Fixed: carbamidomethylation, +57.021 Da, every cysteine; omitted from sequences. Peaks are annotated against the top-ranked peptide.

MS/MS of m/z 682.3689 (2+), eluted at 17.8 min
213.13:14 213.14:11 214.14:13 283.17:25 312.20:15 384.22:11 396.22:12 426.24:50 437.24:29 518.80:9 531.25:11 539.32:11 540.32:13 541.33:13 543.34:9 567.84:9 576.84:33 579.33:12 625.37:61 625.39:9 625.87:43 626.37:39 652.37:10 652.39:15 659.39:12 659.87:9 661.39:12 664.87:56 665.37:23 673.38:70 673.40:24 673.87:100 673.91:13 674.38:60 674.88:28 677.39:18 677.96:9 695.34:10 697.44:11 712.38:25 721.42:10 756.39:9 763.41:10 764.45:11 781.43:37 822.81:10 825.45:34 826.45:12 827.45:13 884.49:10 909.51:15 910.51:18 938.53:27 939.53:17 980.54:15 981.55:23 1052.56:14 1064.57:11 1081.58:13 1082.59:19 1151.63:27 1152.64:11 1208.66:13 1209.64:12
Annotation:
y2: 213.13
b3: 283.17
y3: 312.20
b4: 384.22
y4: 426.24
b5-H2O: 437.24
y5: 539.32
y11 2+: 576.84
y12 2+: 625.37
y6: 652.39
parent-H2O 2+: 673.38
b7-NH3: 695.34
b7: 712.38
y7-H2O: 763.41
y7-NH3: 764.45
y7: 781.43
b8: 825.45
b8 13C: 826.45
y8: 909.51
a9: 910.51
b9: 938.53
b9 13C: 939.53
y9: 980.54
b10: 1052.56
y10-NH3: 1064.57
y10: 1081.58
b11: 1151.63
y11: 1152.64
b12: 1208.66
b12 13C: 1209.64
Peptide: NPATAKEIINVGH (0.99)
Elemental formula: C59H98N18O19; Calculated mass: 1362.7256 Da; Bonds covered: 12 of 12; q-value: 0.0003; Protein: Carbonic anhydrase 1 (CA1, P00915); Neutral mass: 1362.723 Da

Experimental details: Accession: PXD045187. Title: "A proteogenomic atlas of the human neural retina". Sample species: Homo sapiens. Proteins were proteolysed with chymotrypsin. Spectra from timsTOF Pro 2. The fragment scans are low resolution (about ±0.5 m/z).